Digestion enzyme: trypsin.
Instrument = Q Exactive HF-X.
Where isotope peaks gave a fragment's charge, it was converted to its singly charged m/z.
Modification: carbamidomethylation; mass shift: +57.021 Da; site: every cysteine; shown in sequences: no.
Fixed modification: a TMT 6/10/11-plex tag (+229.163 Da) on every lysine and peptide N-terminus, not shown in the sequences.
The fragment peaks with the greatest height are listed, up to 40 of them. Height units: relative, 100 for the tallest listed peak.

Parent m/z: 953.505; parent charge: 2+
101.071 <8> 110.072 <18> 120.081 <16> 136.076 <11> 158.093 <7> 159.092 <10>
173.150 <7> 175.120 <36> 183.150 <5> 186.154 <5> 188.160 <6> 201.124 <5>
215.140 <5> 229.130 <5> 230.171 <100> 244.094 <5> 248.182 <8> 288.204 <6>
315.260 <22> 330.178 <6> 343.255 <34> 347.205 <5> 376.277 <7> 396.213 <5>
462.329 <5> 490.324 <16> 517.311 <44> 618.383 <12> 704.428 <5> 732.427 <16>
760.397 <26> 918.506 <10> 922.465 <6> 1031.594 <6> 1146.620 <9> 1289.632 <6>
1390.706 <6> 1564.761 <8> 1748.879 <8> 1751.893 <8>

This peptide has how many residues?
Its length is 14 residues.

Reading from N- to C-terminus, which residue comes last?
Arginine (R)

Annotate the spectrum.
175.12: y1 +R, 347.21: y3 +TA, 517.31: y5 +AV, 760.40: y7 +QD, 343.26: b1 +L, 490.32: b2 +F, 618.38: b3 +Q, 732.43: b4 +N, 918.51: b5 +W, 1031.59: b6 +L, 1146.62: b7 +D, 158.09: y1-NH3, 229.13: y2-NH3, 330.18: y3-NH3, 315.26: a1, 462.33: a2, 704.43: a4, 201.12: int VT, 244.09: int DQ, 101.07: Imm-Q, 120.08: Imm-F, 159.09: Imm-W, 230.17: tag ion

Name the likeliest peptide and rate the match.
LFQNWLDQDAVTAR (99%)

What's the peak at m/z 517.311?
Peak at m/z 517.311, assigned y5: the last 5 residues (AVTAR), charge 1+.